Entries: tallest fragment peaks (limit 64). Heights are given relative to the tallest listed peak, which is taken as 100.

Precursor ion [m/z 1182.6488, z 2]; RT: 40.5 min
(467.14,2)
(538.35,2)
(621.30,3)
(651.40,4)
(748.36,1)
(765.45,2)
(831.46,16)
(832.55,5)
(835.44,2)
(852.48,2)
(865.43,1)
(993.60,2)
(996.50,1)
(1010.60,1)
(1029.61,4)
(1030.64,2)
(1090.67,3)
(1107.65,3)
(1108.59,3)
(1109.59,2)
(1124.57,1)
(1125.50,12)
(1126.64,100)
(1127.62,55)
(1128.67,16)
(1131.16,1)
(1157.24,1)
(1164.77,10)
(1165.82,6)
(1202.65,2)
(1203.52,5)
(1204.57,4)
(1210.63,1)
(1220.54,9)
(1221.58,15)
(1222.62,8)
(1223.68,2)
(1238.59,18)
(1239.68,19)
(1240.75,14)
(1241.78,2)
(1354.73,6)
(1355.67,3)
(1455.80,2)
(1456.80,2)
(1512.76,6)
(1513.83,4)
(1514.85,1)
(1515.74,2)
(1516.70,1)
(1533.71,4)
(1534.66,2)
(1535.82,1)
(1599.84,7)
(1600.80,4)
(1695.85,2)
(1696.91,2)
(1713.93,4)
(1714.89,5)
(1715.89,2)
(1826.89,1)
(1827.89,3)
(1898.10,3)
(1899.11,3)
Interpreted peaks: 621.30 [y5], 831.46 [y7], 1029.61 [y9], 1126.64 [y10], 1239.68 [y11], 1354.73 [y12], 1455.80 [y13], 1512.76 [y14], 1599.84 [y15], 1713.93 [y16], 1898.10 [y18], 467.14 [b4], 651.40 [b6], 765.45 [b7], 852.48 [b8], 1125.50 [b11], 1238.59 [b12], 1533.71 [b15], 1695.85 [y16-H2O], 748.36 [b7-NH3], 1220.54 [b12-H2O], 1221.58 [b12-NH3], 1515.74 [b15-H2O], 832.55 [y7+i], 1030.64 [y9+i], 1127.62 [y10+i], 1222.62 [b12-NH3+i], 1240.75 [y11+i], 1355.67 [y12+i], 1456.80 [y13+i], 1513.83 [y14+i], 1534.66 [b15+i], 1600.80 [y15+i], 1714.89 [y16+i], 1899.11 [y18+i]
Assignment: PQIQALNSGTDLPPTPISVIFR (99%)
PTMs: none
Molecular formula: C107H174N28O32
Calculated monoisotopic mass: 2363.2849 Da
Error: -0.8 ppm
Share of listed intensity explained: 81%
Bonds covered: 11 of 21
Organism: Mycobacterium tuberculosis
Residues the ladder does not order: P1-Q4, A5-L6, P14-T15, P16-I17, S18-R22

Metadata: Sampled organism(s): Mycobacterium tuberculosis variant bovis BCG. Experimental condition: strain: BCG; material: membrane vesicles; extract: SDS-PAGE in-gel tryptic digest. The peptides result from digestion with trypsin. Acquisition instrument: LTQ Orbitrap Velos Pro. Fragment masses are of low resolution, good to about 0.5 m/z.